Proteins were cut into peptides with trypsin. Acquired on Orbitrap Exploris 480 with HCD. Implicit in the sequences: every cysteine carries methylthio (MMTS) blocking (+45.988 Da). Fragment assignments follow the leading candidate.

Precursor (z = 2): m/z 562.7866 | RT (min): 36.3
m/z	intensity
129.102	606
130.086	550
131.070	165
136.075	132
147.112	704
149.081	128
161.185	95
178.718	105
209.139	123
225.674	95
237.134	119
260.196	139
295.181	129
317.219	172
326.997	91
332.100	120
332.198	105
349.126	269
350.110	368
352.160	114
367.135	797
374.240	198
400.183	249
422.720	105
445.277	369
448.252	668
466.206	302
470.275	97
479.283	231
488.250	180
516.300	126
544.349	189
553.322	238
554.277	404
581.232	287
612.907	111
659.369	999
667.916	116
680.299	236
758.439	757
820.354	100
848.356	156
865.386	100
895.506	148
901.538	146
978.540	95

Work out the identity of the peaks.
y1 (147.11); y2 (260.20); y3 (317.22); y4 (374.24); y5 (445.28); y6 (544.35); y7 (659.37); y8 (758.44); y9 (895.51); y9++ (448.25); b3 (367.14); b4 (466.21); b5 (581.23); b6 (680.30); b9 (865.39); y1-H2O (129.10); y1-NH3 (130.09); b3-H2O (349.13); b3-NH3 (350.11); b9-NH3 (848.36); prec-NH3++ (554.28); internal HV-CO (209.14); internal HV (237.13); internal HVD (352.16)

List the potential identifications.
1. DNHVDVAGGIK - 0.99

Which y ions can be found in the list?
y1, y2, y3, y4, y5, y6, y7, y8 and y9.